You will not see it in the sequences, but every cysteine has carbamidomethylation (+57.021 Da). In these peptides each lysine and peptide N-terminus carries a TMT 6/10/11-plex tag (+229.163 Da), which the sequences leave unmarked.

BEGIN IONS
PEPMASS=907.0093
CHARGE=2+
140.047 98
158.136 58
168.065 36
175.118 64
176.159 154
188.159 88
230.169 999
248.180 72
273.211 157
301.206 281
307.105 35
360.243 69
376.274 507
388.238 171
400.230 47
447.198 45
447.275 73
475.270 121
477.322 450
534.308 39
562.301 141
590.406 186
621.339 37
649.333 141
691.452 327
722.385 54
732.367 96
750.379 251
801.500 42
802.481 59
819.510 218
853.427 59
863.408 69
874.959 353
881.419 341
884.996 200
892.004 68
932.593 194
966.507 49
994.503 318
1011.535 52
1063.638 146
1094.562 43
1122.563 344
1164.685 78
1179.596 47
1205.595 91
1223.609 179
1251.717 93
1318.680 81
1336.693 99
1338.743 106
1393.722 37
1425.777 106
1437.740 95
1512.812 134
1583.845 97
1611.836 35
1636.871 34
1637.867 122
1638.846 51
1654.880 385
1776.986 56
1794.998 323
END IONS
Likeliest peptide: ASSSSTMLQTLTK - high, 99%
Mods: only the fixed ones; Elemental formula: C71[13C]8H139N17[15N]2O26S; Matched intensity: 73%; Bonds covered: 12 of 12; From protein: carbonic anhydrase (NEMVEDRAFT_v1g170763, A7SHS9); Taxon: Nematostella vectensis; Observed mass: 1812.004 Da
Interpreted peaks:
| m/z | ion |
|---|---|
| 376.274 | y1 |
| 477.322 | y2 |
| 590.406 | y3 |
| 691.452 | y4 |
| 819.510 | y5 |
| 932.593 | y6 |
| 1063.638 | y7 |
| 1164.685 | y8 |
| 1251.717 | y9 |
| 1338.743 | y10 |
| 1425.777 | y11 |
| 1512.812 | y12 |
| 301.206 | b1 |
| 388.238 | b2 |
| 475.270 | b3 |
| 562.301 | b4 |
| 649.333 | b5 |
| 750.379 | b6 |
| 881.419 | b7 |
| 994.503 | b8 |
| 1122.563 | b9 |
| 1223.609 | b10 |
| 1336.693 | b11 |
| 1437.740 | b12 |
| 801.500 | y5-H2O |
| 802.481 | y5-NH3 |
| 732.367 | b6-H2O |
| 863.408 | b7-H2O |
| 1205.595 | b10-H2O |
| 1318.680 | b11-H2O |
| 273.211 | a1 |
| 360.243 | a2 |
| 447.275 | a3 |
| 534.308 | a4 |
| 621.339 | a5 |
| 722.385 | a6 |
| 853.427 | a7 |
| 966.507 | a8 |
| 1094.562 | a9 |
| 230.169 | intact tag |

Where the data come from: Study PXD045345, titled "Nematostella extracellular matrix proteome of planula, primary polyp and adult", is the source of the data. Material from Nematostella vectensis was analysed. Conditions of this sample: material: decellularized mesoglea (extracellular matrix). Digest: trypsin. MS/MS acquired on Q Exactive.